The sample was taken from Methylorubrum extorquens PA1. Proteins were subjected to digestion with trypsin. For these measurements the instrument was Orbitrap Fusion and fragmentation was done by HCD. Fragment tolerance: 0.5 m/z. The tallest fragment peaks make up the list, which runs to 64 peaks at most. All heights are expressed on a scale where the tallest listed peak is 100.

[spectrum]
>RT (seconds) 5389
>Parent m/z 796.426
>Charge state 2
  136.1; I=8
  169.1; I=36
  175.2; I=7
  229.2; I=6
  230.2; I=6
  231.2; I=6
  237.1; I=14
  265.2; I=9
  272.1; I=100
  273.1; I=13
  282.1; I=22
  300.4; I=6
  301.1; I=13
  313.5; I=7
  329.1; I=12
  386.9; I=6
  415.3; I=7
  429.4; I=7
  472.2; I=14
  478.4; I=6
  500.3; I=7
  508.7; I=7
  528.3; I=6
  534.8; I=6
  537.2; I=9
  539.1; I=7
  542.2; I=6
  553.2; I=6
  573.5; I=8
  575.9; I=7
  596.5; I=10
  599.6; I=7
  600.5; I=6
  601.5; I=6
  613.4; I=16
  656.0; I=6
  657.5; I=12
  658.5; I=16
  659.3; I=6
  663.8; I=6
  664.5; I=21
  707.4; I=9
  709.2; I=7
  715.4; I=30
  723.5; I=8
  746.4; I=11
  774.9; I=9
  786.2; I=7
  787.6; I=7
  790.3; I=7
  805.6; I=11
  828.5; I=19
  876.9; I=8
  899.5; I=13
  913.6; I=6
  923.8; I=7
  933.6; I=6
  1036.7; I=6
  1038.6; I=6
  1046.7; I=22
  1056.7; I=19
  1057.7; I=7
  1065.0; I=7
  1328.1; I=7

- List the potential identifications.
  - TYPAIFALGGLTDPR (secure, 99%)

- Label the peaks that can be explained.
  136.1 immonium Y; 175.2 y1; 237.1 a2; 265.2 b2; 272.1 y2; 415.3 b4-H2O; 528.3 b5-H2O; 658.5 y6; 659.3 y6 isotope; 664.5 y13^2+; 715.4 y7; 746.4 b7-H2O; 787.6 prec-H2O^2+; 828.5 y8; 899.5 y9; 1046.7 y10

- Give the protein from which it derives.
  Oligopeptidase B (Mchl_0465, B7L0C3), residues 637 to 651.

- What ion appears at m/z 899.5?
  m/z 899.5 is labelled y9, which refers to the last 9 residues (ALGGLTDPR), charge 1+.